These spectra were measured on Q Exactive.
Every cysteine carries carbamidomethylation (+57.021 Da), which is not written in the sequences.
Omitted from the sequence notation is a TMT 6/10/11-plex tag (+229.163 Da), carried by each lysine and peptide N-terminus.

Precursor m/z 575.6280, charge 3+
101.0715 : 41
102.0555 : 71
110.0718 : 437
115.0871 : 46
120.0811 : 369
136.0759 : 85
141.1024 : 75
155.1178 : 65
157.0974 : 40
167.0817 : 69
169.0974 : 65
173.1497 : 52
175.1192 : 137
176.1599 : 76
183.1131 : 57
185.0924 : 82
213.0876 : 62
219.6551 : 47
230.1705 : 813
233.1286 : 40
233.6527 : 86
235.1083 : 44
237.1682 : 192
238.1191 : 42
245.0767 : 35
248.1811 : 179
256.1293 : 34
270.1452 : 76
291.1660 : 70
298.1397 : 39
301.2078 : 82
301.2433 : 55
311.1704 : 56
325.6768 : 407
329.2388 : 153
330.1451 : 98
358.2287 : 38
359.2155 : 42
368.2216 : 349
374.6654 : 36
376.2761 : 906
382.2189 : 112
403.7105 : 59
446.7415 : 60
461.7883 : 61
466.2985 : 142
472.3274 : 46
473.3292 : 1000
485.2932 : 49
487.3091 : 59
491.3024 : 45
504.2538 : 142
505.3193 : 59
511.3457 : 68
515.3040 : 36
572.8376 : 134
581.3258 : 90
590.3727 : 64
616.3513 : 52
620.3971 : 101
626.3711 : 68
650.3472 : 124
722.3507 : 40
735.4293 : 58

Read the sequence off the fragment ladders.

Precursor neutral mass is 1723.862 Da (m/z 575.6280, charge state 3+).

In the y series, reading runs from the C-terminus and begins at water plus a proton (19.018):
y1 376.2761: +357.2583 = K(+229.16)
y2 473.3292: +97.0531 = P
y3 620.3971: +147.0679 = F
y4 735.4293: +115.0322 = D
Gap between the last y ion and the whole peptide (MH+): 989.44 = residues not identified by this step

Reading the b ions from the N-terminus, with a proton (1.007) as the start:
b1 329.2388: +328.2315 = V with the terminal +229.16
b2 466.2985: +137.0597 = H
b3 581.3258: +115.0273 = D

Across the two ladders, b 581.3258 to the complement of y 735.4293: 409.12 = residues not identified by this step

That gives VHD[409.12 Da]DFPK; these steps do not settle the rest.

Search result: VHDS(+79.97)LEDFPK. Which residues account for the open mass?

S(+79.97)LE weighs 409.125, for the gap of 409.12.
The peptide's calculated mass is 1723.859 Da.

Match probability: 99%
Fragment ions: 102.0555 (imm. E), 110.0718 (imm. H), 120.0811 (imm. F), 230.1705 (whole tag), 233.6527 (b2++), 237.1682 (y2++), 245.0767 (internal ED), 291.1660 (b3++), 301.2433 (a1+), 325.6768 (b4-H3PO4++), 329.2388 (b1+), 374.6654 (b4++), 376.2761 (y1+), 382.2189 (b5-H3PO4++), 446.7415 (b6-H3PO4++), 466.2985 (b2+), 473.3292 (y2+), 504.2538 (b7-H3PO4++), 581.3258 (b3+), 620.3971 (y3+), 650.3472 (b4-H3PO4+), 735.4293 (y4+)